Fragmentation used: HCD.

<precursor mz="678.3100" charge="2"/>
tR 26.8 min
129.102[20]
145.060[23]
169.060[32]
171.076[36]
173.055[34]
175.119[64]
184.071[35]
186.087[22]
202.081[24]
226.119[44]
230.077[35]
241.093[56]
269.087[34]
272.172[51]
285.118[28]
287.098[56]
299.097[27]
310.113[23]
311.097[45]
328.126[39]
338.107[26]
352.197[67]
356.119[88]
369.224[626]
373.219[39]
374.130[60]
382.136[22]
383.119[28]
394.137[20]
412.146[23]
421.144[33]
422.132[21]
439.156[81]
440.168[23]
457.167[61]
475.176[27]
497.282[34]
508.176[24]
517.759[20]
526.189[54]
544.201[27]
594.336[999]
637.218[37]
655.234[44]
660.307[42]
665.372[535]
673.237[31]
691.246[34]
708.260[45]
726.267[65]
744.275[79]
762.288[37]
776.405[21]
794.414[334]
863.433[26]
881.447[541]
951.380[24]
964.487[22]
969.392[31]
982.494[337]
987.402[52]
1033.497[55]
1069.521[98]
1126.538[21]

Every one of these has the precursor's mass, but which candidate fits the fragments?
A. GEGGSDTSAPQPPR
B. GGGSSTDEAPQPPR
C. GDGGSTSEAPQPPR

Answer: C
b and y ion matches: 9 for A, 10 for B and 19 for C.

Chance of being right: 90%
Ions assigned: a(2) at 145.060, b(2) at 173.055, y(1) at 175.119, a(3) at 202.081, internal PQ at 226.119, b(3) at 230.077, b(4)-H2O at 269.087, y(2) at 272.172, b(4) at 287.098, y(3)-NH3 at 352.197, b(5)-H2O at 356.119, y(3) at 369.224, b(5) at 374.130, b(6)-H2O at 457.167, b(6) at 475.176, y(4) at 497.282, b(7)-H2O at 544.201, y(5) at 594.336, y(6) at 665.372, b(8)-H2O at 673.237, b(8) at 691.246, b(9)-H2O at 744.275, b(9) at 762.288, y(7)-H2O at 776.405, y(7) at 794.414, y(8)-H2O at 863.433, y(8) at 881.447, y(9)-H2O at 964.487, b(11)-H2O at 969.392, y(9) at 982.494, b(11) at 987.402, y(10) at 1069.521, y(11) at 1126.538